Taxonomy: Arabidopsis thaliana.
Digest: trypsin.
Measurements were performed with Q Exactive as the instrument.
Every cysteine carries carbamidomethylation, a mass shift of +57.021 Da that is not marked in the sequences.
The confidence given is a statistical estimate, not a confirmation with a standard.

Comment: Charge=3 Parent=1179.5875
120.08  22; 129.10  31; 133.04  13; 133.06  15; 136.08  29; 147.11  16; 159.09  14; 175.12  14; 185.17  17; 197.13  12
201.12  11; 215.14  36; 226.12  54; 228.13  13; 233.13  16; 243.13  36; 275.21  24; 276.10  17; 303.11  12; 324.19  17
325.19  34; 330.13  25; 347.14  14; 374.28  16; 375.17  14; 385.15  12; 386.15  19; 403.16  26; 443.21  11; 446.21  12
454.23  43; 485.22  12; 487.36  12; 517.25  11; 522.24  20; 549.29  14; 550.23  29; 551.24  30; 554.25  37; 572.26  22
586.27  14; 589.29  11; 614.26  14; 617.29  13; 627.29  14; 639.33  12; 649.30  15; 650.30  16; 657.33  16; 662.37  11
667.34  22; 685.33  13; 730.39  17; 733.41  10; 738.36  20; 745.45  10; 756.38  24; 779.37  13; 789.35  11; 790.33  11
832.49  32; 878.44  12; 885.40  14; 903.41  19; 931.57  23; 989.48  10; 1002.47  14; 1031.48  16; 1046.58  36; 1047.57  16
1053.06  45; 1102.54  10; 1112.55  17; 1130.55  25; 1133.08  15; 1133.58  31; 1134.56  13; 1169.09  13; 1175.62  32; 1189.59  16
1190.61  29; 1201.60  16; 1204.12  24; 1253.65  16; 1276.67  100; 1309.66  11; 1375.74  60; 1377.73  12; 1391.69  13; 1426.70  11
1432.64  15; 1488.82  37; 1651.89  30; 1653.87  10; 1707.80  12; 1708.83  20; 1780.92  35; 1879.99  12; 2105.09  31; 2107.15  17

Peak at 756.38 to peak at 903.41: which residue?
With a residue mass of 147.04, methionine (M) with oxidation matches the gap of 147.03.

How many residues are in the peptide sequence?
31 residues.

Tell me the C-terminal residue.
K (lysine).

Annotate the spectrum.
147.11 (y1), 275.21 (y2), 374.28 (y3), 487.36 (y4), 745.45 (y6), 832.49 (y7), 1046.58 (y9), 1175.62 (y10), 1276.67 (y11), 1375.74 (y12), 1488.82 (y13), 1651.89 (y14), 1780.92 (y15), 1879.99 (y16), 2105.09 (y18), 1053.06 (y18++), 1133.08 (y19++), 1204.12 (y21++), 1253.65 (y22++), 1426.70 (y25++), 243.13 (b2), 572.26 (b5), 756.38 (b7), 903.41 (b8), 1031.48 (b9), 1130.55 (b10), 1201.60 (b11), 1432.64 (b13), 129.10 (y1-H2O), 324.19 (b3-H2O), 554.25 (b5-H2O), 667.34 (b6-H2O), 738.36 (b7-H2O), 885.40 (b8-H2O), 1112.55 (b10-H2O), 215.14 (a2), 201.12 (int. VT), 226.12 (int. PQ), 228.13 (int. QV), 276.10 (int. M(+15.99)Q), 303.11 (int. AAC), 325.19 (int. PQV), 330.13 (int. VDD), 347.14 (int. AM(+15.99)Q), 375.17 (int. M(+15.99)QV), 386.15 (int. CPQ), 443.21 (int. LVDD), 446.21 (int. AM(+15.99)QV), 454.23 (int. PQVE), 485.22 (int. CPQV), 617.29 (int. PQVEY), 133.04 (imm. C(cam)), 136.08 (imm. Y), 1133.58 (y19++ iso1)

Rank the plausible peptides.
- ELVDDLAM(+15.99)QVAACPQVEYLVTEDVSEEIVKK [99%]

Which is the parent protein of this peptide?
Polyprotein of EF-Ts, chloroplastic (PETs, Q9SZD6), residues 607 to 637 (not unique: other genes encoding it, 1).

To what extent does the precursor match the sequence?
Error +2.6 ppm vs. calculated m/z 1179.5844.

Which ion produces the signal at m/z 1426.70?
The annotation at m/z 1426.70 is y25++, which stands for the last 25 residues (AMQVAACPQVEYLVTEDVSEEIVKK), charge 2+.